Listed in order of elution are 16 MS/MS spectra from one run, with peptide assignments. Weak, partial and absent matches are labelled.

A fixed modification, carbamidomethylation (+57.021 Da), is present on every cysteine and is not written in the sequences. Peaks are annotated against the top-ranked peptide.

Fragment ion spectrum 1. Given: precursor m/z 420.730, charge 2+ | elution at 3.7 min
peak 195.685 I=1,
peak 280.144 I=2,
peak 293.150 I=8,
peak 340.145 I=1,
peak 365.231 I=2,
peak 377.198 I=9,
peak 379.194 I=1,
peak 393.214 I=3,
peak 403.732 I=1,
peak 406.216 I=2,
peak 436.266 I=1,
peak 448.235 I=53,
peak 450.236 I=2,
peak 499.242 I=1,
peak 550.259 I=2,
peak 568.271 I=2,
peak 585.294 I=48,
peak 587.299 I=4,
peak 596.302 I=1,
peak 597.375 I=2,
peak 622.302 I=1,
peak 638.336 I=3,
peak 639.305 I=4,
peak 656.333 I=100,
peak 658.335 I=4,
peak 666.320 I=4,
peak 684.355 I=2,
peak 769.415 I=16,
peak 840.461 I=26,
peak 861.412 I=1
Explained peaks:
377.198,y3
448.235,y4
585.294,y5
293.150,y5++
656.333,y6
769.415,y7
568.271,y5-NH3
639.305,y6-NH3
340.145,HAM internal
Matches:
1. ALAHAMAR (99%)
PTMs: none; Elemental formula: C35H61N13O9S; Calculated mass: 839.4436 Da; Order not fixed by the main ion series: M6-R8

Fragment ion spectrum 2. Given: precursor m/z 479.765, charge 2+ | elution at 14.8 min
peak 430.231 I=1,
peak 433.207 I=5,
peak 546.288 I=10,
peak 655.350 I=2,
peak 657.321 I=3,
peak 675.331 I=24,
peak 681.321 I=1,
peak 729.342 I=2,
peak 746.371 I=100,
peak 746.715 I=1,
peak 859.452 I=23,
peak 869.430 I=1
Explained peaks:
433.207,y3
546.288,y4
675.331,y5
746.371,y6
859.452,y7
430.231,y7++
657.321,y5-H2O
729.342,y6-NH3
Matches:
1. VLAEIEER (99%)
PTMs: none; Elemental formula: C41H71N11O15; Calculated mass: 957.5131 Da; Order not fixed by the main ion series: E6-R8

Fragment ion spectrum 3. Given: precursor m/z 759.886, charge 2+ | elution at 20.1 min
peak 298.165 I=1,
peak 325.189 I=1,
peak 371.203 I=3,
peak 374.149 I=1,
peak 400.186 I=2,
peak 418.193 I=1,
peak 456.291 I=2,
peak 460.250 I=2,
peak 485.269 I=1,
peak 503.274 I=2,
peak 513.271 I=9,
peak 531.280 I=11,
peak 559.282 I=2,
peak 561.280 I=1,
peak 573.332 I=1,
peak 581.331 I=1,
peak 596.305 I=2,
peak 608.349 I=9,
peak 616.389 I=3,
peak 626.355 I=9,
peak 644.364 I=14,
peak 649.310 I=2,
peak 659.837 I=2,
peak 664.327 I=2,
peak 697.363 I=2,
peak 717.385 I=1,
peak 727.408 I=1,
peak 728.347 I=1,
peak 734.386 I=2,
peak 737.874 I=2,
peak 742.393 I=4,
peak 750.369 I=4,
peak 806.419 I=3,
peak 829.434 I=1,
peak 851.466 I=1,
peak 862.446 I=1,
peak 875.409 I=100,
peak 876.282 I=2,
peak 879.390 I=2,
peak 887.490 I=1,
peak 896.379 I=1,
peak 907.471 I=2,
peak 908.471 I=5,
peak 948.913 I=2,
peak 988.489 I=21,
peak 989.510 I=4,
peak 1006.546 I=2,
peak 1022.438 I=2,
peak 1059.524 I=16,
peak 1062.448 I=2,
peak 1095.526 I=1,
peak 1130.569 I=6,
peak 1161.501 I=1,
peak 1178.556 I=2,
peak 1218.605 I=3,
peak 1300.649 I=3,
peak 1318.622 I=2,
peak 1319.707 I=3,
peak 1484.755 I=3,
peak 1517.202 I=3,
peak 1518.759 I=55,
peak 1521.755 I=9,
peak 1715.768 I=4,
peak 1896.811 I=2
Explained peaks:
649.310,y5
875.409,y7
988.489,y8
1059.524,y9
1130.569,y10
531.280,b6
644.364,b7
1300.649,y12-H2O
513.271,b6-H2O
626.355,b7-H2O
1518.759,precursor
374.149,NMQ internal
Matches:
1. LSTSAALPETNMQR (90%)
PTMs: none; Elemental formula: C62H107N19O23S; Calculated mass: 1517.7508 Da; Order not fixed by the main ion series: L1-S4, P8-E9, T10-R14

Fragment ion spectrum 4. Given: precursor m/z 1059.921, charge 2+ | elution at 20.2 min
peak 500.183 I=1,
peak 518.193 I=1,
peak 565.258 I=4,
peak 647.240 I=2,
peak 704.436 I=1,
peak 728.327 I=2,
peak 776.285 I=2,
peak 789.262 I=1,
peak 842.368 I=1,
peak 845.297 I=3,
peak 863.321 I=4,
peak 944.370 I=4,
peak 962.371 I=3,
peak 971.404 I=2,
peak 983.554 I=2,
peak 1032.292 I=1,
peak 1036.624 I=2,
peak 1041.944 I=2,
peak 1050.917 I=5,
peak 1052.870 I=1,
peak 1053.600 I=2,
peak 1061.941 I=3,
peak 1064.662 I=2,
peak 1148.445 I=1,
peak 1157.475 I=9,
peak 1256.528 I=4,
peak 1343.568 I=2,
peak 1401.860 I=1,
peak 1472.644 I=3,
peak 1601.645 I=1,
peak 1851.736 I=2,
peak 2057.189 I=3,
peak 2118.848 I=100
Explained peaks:
565.258,y5
728.327,y6
842.368,y7
971.404,y8
1157.475,y10
1256.528,y11
1343.568,y12
1601.645,y14
518.193,b4
647.240,b5
776.285,b6
863.321,b7
962.371,b8
1148.445,b10
500.183,b4-H2O
845.297,b7-H2O
944.370,b8-H2O
1050.917,precursor-H2O++
2118.848,precursor
Matches:
1. EDCLEESVGEENYSSDTR (99%)
PTMs: only the fixed ones; Elemental formula: C83H127N23O40S; Calculated mass: 2117.8331 Da; Order not fixed by the main ion series: E1-L4, G9-E10, S14-R18

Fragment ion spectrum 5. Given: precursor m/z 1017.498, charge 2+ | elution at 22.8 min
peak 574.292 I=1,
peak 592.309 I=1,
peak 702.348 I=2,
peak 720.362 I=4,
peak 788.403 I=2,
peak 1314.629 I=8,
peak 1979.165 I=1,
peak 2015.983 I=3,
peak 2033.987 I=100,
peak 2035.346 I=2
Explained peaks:
1314.629,y12
592.309,b5
720.362,b6
574.292,b5-H2O
702.348,b6-H2O
2033.987,precursor
Matches:
1. LETFTQPGCVISGCHTVK (60%)

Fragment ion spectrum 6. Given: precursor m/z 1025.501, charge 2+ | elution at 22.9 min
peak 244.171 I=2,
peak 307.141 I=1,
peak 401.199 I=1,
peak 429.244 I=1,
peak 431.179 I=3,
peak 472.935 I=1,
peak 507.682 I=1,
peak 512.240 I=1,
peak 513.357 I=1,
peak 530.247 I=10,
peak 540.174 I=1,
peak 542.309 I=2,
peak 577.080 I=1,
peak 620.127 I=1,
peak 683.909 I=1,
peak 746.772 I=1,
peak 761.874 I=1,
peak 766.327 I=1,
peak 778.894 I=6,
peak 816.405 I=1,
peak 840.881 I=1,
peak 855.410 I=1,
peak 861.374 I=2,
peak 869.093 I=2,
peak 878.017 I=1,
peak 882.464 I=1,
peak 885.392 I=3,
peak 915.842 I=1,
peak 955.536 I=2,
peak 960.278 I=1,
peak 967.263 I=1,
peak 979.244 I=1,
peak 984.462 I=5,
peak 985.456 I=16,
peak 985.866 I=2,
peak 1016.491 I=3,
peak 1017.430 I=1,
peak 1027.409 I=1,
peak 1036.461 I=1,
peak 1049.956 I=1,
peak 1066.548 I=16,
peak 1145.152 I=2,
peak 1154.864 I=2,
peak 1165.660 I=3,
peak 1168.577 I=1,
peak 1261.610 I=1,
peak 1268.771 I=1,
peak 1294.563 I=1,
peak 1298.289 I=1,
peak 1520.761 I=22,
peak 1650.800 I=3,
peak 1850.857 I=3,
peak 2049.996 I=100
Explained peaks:
244.171,y2
1066.548,y10
1520.761,y14
401.199,b4
530.247,b5
885.392,b8
984.462,b9
816.405,y15-H2O++
512.240,b5-H2O
1016.491,precursor-H2O++
2049.996,precursor
431.179,TEAE internal
Matches:
1. VTEAEPEEVPVEAEPEAPK (60%)

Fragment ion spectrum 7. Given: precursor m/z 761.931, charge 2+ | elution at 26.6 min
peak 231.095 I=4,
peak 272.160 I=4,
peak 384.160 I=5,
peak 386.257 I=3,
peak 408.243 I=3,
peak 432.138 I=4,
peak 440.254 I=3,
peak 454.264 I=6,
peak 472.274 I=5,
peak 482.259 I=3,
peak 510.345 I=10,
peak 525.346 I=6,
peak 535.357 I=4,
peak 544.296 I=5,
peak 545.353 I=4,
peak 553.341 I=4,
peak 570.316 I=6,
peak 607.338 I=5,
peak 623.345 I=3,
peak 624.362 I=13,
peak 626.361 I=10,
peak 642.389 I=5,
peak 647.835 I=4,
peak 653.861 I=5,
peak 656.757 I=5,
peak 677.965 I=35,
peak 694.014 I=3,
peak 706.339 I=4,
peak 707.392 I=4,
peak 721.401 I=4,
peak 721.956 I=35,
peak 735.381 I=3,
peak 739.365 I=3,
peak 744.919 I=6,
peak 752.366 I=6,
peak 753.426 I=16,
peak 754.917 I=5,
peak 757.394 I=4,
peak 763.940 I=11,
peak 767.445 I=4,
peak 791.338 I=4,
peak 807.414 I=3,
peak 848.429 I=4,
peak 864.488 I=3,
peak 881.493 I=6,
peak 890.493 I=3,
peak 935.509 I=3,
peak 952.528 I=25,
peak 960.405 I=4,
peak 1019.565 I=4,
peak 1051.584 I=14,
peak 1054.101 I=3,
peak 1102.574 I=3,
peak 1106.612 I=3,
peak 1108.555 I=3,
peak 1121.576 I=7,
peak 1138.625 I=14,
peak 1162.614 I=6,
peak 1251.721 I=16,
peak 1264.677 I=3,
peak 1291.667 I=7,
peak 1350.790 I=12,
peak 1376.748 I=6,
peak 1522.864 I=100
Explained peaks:
510.345,y4
767.445,y6
881.493,y7
952.528,y8
1051.584,y9
1138.625,y10
1251.721,y11
626.361,y11++
1350.790,y12
272.160,b3
472.274,b5
642.389,b7
1376.748,b13
935.509,y8-NH3
1121.576,y10-NH3
454.264,b5-H2O
553.341,b6-H2O
624.362,b7-H2O
623.345,b12-H2O++
753.426,precursor-NH3++
1522.864,precursor
Matches:
1. ATVLSVANEQLHIK (99%)
PTMs: none; Elemental formula: C67H115N19O21; Calculated mass: 1521.8515 Da; Order not fixed by the main ion series: A1-T2, E9-Q10, L11-I13

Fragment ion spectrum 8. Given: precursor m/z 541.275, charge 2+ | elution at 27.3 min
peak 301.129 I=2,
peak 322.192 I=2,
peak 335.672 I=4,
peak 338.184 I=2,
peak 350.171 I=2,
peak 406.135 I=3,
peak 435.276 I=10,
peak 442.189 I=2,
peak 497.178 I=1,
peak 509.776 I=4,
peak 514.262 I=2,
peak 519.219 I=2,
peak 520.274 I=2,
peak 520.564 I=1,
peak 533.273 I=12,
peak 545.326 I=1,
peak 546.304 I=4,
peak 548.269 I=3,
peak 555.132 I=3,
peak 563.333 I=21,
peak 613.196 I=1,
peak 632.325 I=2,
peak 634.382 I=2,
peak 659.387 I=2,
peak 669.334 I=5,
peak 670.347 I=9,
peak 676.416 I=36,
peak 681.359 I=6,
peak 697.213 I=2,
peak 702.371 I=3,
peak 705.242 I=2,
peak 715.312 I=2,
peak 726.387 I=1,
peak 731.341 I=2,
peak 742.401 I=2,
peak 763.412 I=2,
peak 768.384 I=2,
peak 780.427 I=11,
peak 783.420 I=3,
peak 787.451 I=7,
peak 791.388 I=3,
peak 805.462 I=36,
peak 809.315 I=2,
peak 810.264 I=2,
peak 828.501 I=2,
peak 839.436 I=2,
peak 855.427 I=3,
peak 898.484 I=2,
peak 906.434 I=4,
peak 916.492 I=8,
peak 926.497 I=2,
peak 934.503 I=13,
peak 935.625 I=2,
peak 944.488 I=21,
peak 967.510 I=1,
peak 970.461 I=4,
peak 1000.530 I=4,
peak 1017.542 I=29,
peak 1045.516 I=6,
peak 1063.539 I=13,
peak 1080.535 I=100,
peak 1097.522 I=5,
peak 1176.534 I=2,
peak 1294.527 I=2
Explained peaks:
322.192,y2
435.276,y3
563.333,y4
676.416,y5
805.462,y6
934.503,y7
406.135,b3
519.219,b4
545.326,y4-H2O
546.304,y4-NH3
659.387,y5-NH3
787.451,y6-H2O
916.492,y7-H2O
Matches:
1. M(+15.99)EELQLFR (99%)
PTMs: oxidation on M1; Elemental formula: C47H76N12O15S; Calculated mass: 1080.5274 Da; Order not fixed by the main ion series: F7-R8

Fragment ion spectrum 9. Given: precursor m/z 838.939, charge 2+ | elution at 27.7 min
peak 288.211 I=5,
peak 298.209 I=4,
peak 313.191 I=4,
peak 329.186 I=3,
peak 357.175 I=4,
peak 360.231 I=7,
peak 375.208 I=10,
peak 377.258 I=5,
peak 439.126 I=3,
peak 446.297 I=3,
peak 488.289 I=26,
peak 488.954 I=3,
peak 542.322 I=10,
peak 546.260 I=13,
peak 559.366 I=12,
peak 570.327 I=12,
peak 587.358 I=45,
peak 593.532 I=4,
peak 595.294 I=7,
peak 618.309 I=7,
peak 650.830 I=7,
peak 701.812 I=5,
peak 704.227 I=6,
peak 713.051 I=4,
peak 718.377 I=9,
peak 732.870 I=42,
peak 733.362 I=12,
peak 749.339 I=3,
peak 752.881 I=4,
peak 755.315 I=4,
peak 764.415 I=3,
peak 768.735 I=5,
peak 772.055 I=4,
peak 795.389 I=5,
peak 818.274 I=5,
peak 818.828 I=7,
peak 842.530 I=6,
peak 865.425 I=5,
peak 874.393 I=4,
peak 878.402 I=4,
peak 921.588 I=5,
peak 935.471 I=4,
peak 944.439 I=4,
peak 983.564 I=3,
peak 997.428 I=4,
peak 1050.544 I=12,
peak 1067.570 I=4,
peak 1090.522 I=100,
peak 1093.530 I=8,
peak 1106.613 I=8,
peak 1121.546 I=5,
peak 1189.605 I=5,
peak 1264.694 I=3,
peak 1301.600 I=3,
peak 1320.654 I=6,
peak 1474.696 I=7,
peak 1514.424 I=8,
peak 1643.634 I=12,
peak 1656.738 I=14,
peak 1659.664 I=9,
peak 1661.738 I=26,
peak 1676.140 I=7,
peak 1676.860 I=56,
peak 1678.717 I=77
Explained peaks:
718.377,y7
865.425,y8
1090.522,y10
1189.605,y11
595.294,y11++
732.870,y13++
360.231,b3
488.289,b4
587.358,b5
650.830,y12-NH3++
570.327,b5-NH3
559.366,a5
375.208,VFQ internal
Matches:
1. IVFQVPQM(+15.99)GTNADIK (90%)
PTMs: oxidation on M8; Elemental formula: C74H121N19O23S; Calculated mass: 1675.8603 Da; Order not fixed by the main ion series: I1-V2, P6-Q7, G9-K15

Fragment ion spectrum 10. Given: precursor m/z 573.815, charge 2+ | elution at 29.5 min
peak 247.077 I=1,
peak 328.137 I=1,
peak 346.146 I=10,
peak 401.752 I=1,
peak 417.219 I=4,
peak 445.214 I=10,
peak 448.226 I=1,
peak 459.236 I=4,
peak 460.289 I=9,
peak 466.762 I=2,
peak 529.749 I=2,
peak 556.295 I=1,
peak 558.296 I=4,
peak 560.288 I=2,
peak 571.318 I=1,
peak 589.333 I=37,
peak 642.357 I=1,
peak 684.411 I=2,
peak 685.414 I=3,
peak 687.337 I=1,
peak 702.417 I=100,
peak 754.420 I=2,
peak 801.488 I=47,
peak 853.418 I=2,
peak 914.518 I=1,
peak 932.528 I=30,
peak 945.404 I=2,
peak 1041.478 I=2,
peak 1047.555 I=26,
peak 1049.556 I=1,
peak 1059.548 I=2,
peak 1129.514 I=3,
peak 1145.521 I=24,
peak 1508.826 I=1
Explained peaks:
460.289,y4
589.333,y5
702.417,y6
801.488,y7
932.528,y8
466.762,y8++
1047.555,y9
346.146,b3
445.214,b4
558.296,b5
687.337,b6
571.318,y5-H2O
684.411,y6-H2O
914.518,y8-H2O
328.137,b3-H2O
417.219,a4
247.077,DM internal
Matches:
1. VDMVIESVVR (99%)
PTMs: none; Elemental formula: C49H87N13O16S; Calculated mass: 1145.6114 Da; Order not fixed by the main ion series: S7-R10

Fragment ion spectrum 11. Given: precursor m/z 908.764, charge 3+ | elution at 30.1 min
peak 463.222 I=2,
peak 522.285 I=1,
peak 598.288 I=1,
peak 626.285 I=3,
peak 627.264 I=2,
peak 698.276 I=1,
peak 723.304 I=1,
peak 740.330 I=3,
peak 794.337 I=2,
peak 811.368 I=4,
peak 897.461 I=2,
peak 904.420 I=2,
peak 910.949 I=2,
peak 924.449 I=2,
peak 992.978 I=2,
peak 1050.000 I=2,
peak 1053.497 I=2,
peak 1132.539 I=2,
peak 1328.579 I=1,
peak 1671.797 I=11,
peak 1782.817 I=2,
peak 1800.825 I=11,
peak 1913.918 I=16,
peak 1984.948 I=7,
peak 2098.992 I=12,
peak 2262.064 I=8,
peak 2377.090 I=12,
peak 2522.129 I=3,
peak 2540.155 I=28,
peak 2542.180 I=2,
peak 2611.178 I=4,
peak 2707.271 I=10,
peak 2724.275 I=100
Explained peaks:
522.285,y4
1328.579,y11
1671.797,y14
1800.825,y15
1913.918,y16
1984.948,y17
992.978,y17++
2098.992,y18
1050.000,y18++
2262.064,y19
2377.090,y20
2540.155,y21
2611.178,y22
463.222,b4
626.285,b5
740.330,b6
811.368,b7
924.449,b8
1053.497,b9
598.288,y10-H2O++
1782.817,y15-H2O
2522.129,y21-H2O
723.304,b6-NH3
794.337,b7-NH3
1132.539,b10-H2O
2724.275,precursor
Matches:
1. IAYDYNALEPFVDTDTM(+15.99)NIHHTK (99%)
PTMs: oxidation on M17; Elemental formula: C121H178N30O40S; Calculated mass: 2723.2537 Da; Order not fixed by the main ion series: P10-V12, D13-I19, H20-K23

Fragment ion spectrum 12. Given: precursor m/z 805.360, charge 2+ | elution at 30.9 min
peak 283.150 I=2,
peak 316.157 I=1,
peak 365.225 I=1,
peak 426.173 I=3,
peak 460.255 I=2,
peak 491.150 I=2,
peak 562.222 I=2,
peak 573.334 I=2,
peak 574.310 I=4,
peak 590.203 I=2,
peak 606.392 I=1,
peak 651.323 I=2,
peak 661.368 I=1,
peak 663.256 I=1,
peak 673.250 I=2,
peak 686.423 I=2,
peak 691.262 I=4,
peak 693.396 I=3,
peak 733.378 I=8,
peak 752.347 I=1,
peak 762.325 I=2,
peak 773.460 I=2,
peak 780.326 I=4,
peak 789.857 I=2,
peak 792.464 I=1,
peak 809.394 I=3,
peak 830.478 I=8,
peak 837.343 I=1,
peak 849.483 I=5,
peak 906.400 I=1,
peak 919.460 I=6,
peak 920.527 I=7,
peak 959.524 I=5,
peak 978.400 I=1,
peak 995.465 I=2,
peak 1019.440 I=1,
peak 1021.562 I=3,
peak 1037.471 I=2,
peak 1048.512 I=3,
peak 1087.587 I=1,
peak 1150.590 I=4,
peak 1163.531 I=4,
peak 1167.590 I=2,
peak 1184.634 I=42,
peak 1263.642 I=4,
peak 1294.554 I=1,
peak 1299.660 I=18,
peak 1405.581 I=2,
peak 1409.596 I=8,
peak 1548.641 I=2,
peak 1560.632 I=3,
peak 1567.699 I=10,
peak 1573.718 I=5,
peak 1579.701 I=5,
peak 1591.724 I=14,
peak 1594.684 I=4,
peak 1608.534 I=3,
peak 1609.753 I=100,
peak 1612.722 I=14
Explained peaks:
733.378,y6
919.460,y7
1048.512,y8
1163.531,y9
1294.554,y10
1409.596,y11
316.157,b3
562.222,b5
691.262,b6
978.400,b8
673.250,b6-H2O
Matches:
1. SIDMDEWTEDQLK (90%)
PTMs: none; Elemental formula: C68H104N16O27S; Calculated mass: 1608.6978 Da; Order not fixed by the main ion series: S1-I2, E9-K13
Probable co-eluting peptide: FYDPQEGSILLDGR (2+, m/z 805.41): y4 460.255, y6 686.423, y7 773.460, b6 780.326, y8 830.478, b7 837.343, y9 959.524, b9 1037.471, y10 1087.587, y11 1184.634, b11 1263.642, y12 1299.660

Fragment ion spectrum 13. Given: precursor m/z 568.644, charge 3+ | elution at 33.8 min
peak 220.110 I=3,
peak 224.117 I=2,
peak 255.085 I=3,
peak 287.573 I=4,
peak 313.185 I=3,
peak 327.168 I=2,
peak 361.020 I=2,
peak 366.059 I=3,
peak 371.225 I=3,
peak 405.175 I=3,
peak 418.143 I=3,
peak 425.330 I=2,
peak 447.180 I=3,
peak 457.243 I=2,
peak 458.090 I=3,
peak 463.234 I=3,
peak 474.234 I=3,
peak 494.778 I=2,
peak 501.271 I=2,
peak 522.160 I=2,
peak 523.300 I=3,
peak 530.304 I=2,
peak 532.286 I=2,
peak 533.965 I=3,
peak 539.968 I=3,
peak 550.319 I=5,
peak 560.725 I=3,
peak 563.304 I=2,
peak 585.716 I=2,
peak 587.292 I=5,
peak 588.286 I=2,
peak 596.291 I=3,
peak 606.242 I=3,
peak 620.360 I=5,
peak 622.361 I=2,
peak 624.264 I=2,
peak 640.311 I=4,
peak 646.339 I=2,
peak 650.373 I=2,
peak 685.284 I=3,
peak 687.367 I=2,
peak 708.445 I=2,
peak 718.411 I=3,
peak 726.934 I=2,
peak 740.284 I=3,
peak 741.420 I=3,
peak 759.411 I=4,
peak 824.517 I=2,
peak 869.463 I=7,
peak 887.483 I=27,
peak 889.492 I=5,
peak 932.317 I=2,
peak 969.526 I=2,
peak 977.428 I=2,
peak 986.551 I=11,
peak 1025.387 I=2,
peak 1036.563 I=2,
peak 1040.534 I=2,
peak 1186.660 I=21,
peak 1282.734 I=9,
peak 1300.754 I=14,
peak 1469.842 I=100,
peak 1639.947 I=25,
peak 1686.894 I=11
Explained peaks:
532.286,y4
646.339,y5
759.411,y6
887.483,y7
986.551,y8
550.319,y9++
1186.660,y10
650.373,y11++
1469.842,y13
405.175,b4
869.463,y7-H2O
969.526,y8-NH3
1282.734,y11-NH3
587.292,b6-H2O
Matches:
1. SM(+15.99)GLLSLVQLNHFTK (99%)
PTMs: oxidation on M2; Elemental formula: C76H126N20O22S; Calculated mass: 1702.9076 Da; Order not fixed by the main ion series: S1-M2, G3-L4, H12-K15

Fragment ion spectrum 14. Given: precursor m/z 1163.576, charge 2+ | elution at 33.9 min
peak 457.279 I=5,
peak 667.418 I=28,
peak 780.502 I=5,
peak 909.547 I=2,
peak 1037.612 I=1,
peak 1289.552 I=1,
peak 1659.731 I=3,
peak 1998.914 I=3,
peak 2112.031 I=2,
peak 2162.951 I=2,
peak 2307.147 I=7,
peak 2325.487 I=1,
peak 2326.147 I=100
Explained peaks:
457.279,y4
667.418,y6
780.502,y7
909.547,y8
1037.612,y9
1998.914,y18
2112.031,y19
1289.552,b12
1659.731,b15
2326.147,precursor
Matches:
1. TLISDDADDDEVQEIPLPNVK (90%)
PTMs: none; Elemental formula: C99H160N24O40; Calculated mass: 2325.1224 Da; Order not fixed by the main ion series: T1-L2, S4-V12, P16-L17, P18-K21

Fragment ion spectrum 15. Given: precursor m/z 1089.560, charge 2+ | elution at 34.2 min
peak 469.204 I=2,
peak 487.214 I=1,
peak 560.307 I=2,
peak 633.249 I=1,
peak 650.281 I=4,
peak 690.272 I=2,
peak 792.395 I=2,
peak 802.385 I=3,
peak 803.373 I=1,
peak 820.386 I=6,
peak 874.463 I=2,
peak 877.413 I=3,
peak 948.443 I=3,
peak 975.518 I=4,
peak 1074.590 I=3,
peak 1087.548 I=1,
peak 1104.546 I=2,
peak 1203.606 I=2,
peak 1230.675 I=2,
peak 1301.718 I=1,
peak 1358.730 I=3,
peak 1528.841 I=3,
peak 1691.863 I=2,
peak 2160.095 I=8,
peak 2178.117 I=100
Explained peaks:
560.307,y5
874.463,y8
975.518,y9
1074.590,y10
1230.675,y12
1301.718,y13
1358.730,y14
1528.841,y16
487.214,b5
650.281,b6
820.386,b8
877.413,b9
948.443,b10
1104.546,b12
1203.606,b13
469.204,b5-H2O
633.249,b6-NH3
690.272,b7-NH3
802.385,b8-H2O
803.373,b8-NH3
792.395,a8
2178.117,precursor
Matches:
1. ANDSVYGLGAGVVTSNLDNAIK (45%)
2. ANDSVYGLGAGVVTSNIDNAIK (45%)

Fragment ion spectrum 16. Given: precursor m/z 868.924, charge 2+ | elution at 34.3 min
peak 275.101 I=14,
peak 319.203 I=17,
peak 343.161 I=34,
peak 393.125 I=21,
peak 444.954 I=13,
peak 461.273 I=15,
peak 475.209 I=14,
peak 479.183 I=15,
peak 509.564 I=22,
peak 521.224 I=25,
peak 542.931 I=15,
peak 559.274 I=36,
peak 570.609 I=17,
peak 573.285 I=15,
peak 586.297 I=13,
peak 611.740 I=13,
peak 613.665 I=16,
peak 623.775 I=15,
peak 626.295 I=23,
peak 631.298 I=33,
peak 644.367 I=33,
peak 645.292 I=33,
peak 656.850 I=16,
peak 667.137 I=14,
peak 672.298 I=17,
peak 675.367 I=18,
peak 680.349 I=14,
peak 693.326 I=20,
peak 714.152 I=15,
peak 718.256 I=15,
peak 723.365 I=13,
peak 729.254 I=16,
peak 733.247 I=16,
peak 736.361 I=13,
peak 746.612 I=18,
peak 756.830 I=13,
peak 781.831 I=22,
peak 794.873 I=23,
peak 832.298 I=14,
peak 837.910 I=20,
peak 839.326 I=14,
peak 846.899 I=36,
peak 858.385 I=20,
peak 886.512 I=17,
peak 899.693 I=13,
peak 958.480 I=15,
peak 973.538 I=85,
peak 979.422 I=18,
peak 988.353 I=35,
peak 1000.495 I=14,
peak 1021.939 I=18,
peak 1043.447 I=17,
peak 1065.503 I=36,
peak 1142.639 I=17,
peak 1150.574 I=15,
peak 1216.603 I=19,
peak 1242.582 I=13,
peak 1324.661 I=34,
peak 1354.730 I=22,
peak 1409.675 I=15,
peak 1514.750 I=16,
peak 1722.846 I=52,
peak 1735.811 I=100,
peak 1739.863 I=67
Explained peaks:
644.367,y6
886.512,y8
973.538,y9
1216.603,y12
521.224,b4
656.850,y13-NH3++
275.101,b2-H2O
Matches:
1. EYDIGDASELGEAVLR (90%)
PTMs: none; Elemental formula: C74H117N19O29; Calculated mass: 1735.8265 Da; Order not fixed by the main ion series: E1-I4, G5-A7, E9-L10, G11-R16

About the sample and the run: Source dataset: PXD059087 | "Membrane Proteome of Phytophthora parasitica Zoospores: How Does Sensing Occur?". Material from Phytophthora nicotianae was analysed. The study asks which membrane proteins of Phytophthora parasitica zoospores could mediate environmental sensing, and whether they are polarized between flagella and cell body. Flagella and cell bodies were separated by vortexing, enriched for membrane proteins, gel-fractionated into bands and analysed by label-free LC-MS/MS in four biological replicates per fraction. Flagella and cell bodies separated, membrane proteins enriched (Mem-PER kit), SDS-PAGE gel bands trypsin-digested, C18 desalted; nanoElute C18 Aurora column, timsTOF Pro, positive DDA-PASEF, PEAKS label-free quantification. Peptides were produced with trypsin as the protease. Spectra were acquired on timsTOF Pro.